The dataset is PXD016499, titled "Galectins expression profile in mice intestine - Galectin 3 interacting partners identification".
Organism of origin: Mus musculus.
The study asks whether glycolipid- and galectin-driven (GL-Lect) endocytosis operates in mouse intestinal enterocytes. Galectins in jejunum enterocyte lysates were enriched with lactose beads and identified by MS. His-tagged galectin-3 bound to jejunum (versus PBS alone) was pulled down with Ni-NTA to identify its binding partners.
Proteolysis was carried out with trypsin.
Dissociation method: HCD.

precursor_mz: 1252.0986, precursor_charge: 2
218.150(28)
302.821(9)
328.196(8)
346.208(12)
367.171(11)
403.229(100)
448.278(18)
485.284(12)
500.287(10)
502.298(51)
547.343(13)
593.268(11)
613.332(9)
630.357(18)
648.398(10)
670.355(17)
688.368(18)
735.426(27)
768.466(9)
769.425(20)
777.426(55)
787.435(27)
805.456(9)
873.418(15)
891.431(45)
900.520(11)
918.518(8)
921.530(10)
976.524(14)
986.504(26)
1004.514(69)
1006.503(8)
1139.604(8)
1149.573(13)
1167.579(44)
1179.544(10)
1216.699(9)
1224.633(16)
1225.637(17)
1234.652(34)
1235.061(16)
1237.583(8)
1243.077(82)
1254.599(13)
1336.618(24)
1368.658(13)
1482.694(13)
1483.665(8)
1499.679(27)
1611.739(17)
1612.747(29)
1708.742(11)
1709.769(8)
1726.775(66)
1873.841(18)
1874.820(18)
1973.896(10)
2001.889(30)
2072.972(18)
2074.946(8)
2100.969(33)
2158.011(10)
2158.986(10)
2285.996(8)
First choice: TSRPENAIIYSNNEDFQVGQAK and a sodium ion in place of a proton (+21.982 Da), position not fixed by the fragments (90%)
Protein's organism: Mus musculus | Precursor neutral mass: 2502.183 Da
What each peak is: y2 +AK 218.150; y3 +Q 346.208; y4 +G 403.229; y5 +V 502.298; y6 +Q 630.357; y7 +F 777.426; y12 1336.618; y13 +Y 1499.679; y14 +I 1612.747; y19 2158.986; b5 593.268; b8 +NAI 891.431; b9 +I 1004.514; b10 +Y 1167.579; b11 +S 1254.599; b12 +N 1368.658; b13 +N 1482.694; b14 +E 1611.739; b15 +D 1726.775; b16 +F 1873.841; b17 +Q 2001.889; b18 +V 2100.969; b19 +G 2158.011; y3-18 328.196; y6-17 613.332; b8-18 873.418; b9-18 986.504; b10-18 1149.573; b11-17 1237.583; b15-18 1708.742; a9 976.524; a17 1973.896; a18 2072.972; precursor-18^2 1243.077